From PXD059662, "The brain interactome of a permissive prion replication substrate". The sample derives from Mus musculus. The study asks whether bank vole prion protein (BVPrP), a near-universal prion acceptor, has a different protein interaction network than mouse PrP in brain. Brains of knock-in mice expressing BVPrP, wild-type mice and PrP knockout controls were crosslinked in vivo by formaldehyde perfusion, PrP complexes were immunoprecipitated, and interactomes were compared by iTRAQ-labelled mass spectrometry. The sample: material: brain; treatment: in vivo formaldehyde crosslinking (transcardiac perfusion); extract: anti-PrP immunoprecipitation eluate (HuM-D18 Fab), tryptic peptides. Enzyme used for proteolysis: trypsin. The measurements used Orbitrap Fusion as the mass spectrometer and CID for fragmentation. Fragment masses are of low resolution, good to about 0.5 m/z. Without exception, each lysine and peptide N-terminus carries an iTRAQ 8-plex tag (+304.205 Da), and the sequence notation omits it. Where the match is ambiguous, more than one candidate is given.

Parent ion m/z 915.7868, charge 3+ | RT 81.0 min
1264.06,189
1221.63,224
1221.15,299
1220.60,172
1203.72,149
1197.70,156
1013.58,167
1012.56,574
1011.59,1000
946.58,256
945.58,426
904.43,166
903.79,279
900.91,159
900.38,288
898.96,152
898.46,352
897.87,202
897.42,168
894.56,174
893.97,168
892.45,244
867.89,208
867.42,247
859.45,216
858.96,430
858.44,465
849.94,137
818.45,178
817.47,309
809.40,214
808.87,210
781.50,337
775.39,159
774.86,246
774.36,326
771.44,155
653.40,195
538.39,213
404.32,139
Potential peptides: {"VDNALQSGN[Deamidated]SQESVTEQDSK": 0.30, "VDNALQSGNSQ[Deamidated]ESVTEQDSK": 0.20, "VDNALQ[Deamidated]SGNSQESVTEQDSK": 0.15, "VDNALQSGNSQESVTEQDSK picked at isotope +1": 0.10}
Measured neutral mass: 2744.339 Da
Peaks accounted for, taking the likeliest candidate:
538.39,y2
653.40,y3
781.50,y4
1011.59,y6
1197.70,y8
771.44,y11 2+
900.91,y14 2+
404.32,b1
817.47,b5
945.58,b6
774.86,b12 2+
867.89,b14 2+
809.40,b13-H2O 2+
858.96,b14-H2O 2+
946.58,b6 13C
1012.56,y6 13C